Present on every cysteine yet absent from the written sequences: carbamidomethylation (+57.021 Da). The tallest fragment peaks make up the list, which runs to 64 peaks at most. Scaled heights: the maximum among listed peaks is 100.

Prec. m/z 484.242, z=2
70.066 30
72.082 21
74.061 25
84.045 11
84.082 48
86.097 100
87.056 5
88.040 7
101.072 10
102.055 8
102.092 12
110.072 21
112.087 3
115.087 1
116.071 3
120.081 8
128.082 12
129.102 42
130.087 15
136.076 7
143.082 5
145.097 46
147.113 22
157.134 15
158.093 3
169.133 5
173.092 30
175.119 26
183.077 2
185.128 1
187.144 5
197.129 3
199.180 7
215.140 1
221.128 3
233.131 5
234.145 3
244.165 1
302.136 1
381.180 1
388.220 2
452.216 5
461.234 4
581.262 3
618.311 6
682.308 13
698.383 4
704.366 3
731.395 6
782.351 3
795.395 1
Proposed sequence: TALTEAM(+15.99)SK
Conf.: 99%
Mods: oxidation on M7; Explained intensity: 66%; Observed mass: 966.469 Da; Residues the ladder does not order: T1-A2
Explained peaks: 86.097 = Imm-L/I, 84.082 = Imm-K-17, 145.097 = a2, 129.102 = y1-18, 173.092 = b2, 74.061 = a1, 147.113 = y1, 157.134 = internal AL-28, 130.087 = y1-17, 682.308 = y6, 84.045 = Imm-E-18, 102.055 = Imm-E, 618.311 = y6-64, 731.395 = y7-64, 452.216 = y4, 187.144 = internal LT-28, 581.262 = y5, 234.145 = y2, 197.129 = internal LT-18, 388.220 = y4-64, 185.128 = internal AL, 215.140 = internal LT, 381.180 = y3, 795.395 = y7, 302.136 = internal TEA

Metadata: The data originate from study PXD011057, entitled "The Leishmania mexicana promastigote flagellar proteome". The sample comes from Leishmania mexicana MHOM/GT/2001/U1103. The study defines the protein composition of the Leishmania mexicana promastigote flagellum. Promastigotes were deflagellated by calcium shock and mechanical shearing; isolated flagella and deflagellated cell bodies were each split into detergent-soluble and detergent-insoluble fractions, and the four fractions were compared by label-free spectral index quantitation (SINQ) to find proteins enriched in each. Sample details: run type: fraction series; time: promastigote stage; material: deflagellated cell bodies; extract: detergent-soluble (1% octylglucoside supernatant); fraction: gel slice 3. Digested with trypsin. Which instrument? Q Exactive.